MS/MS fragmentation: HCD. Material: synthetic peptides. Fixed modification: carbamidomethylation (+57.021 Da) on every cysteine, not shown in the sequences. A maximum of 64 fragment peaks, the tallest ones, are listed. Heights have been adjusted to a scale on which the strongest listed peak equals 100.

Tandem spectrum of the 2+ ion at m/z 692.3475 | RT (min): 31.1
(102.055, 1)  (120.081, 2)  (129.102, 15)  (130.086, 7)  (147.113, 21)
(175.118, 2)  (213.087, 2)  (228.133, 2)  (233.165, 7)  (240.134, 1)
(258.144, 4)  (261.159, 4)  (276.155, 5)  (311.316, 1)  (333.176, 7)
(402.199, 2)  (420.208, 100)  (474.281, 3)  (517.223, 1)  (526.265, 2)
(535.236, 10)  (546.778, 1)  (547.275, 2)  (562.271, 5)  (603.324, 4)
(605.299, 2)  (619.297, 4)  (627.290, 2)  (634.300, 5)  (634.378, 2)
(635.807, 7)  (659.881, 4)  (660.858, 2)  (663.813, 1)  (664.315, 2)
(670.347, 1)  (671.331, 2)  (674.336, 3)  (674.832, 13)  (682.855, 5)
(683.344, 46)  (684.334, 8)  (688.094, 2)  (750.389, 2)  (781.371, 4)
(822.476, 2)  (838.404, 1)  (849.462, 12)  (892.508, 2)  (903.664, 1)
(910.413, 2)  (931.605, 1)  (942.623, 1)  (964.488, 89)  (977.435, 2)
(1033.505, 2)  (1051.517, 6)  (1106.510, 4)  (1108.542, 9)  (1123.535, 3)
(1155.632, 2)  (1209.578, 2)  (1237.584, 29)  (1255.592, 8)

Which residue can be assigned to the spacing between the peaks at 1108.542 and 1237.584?
Gap 129.042: glutamate (E), residue mass 129.043.

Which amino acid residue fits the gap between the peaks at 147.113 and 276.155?
Observed 129.042, residue mass 129.043, matched to glutamate (E).

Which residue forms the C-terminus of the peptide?
K, that is, lysine.

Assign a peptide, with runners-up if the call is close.
LFGREFVDSGEK - very strong

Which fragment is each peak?
y4 at 420.21, b8 at 964.49, p-H2O^2 at 683.34, b11 at 1237.58, y1 at 147.11, y1-H2O at 129.10, b7 at 849.46, y5 at 535.24, b10 at 1108.54, y11^2 at 635.81, y3 at 333.18, a2 at 233.17, y1-NH3 at 130.09, b9 at 1051.52, y10^2 at 562.27, y6 at 634.30, y2 at 276.16, b11^2 at 619.30, y2-H2O at 258.14, b2 at 261.16, b5 at 603.32, y7 at 781.37, y10-NH3 at 1106.51, y10 at 1123.54, b4 at 474.28, imm F at 120.08, y11-NH3^2 at 627.29, b6 at 750.39, y8 at 910.41, b9-H2O at 1033.51, b9^2 at 526.27, y4-H2O at 402.20, y5-H2O at 517.22, imm E at 102.06